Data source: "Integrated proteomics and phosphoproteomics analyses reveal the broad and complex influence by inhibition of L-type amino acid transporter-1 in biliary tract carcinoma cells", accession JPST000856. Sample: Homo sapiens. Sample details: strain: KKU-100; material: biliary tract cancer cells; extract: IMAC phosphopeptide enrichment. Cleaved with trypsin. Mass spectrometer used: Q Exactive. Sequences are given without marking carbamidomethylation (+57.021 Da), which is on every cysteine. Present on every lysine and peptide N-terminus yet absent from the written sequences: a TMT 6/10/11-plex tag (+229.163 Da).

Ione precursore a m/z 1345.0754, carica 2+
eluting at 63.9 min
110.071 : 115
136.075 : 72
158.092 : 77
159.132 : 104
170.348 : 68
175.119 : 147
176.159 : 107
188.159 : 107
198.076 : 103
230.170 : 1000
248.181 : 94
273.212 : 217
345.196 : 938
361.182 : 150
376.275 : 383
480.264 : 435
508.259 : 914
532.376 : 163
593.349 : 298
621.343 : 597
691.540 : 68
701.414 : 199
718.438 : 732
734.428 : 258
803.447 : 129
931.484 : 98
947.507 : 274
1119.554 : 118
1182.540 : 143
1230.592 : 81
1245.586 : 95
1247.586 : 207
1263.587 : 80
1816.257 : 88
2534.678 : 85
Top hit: DYLLS[Phospho]ES[Phospho]EDEGDNDGERK
Certainty: 99%
Mods: phosphorylation on S5 and phosphorylation on S7 | Molecular formula: C99[13C]8H169N25[15N]2O49P2 | Monoisotopic mass: 2688.1247 Da | Precursor mass error: +4.3 ppm | Cleavages seen: 9 of 17 | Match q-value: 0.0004 | Source protein: U3 small nucleolar RNA-associated protein 14 homolog A (UTP14A, Q9BVJ6) | Location: 25-42 | Protein's organism: Homo sapiens | Residues the ladder does not order: S5-E10, G11-D12, N13-D14, G15-E16
Fragment matches: Imm-Y 136.075, whole tag 230.170, b1 345.196, y1 376.275, a2 480.264, b2 508.259, y2 532.376, a3 593.349, b3 621.343, y4-NH3 701.414, y4 718.438, b4 734.428, b5-H3PO4 803.447, y6 947.507, y8 1119.554, y9-H2O 1230.592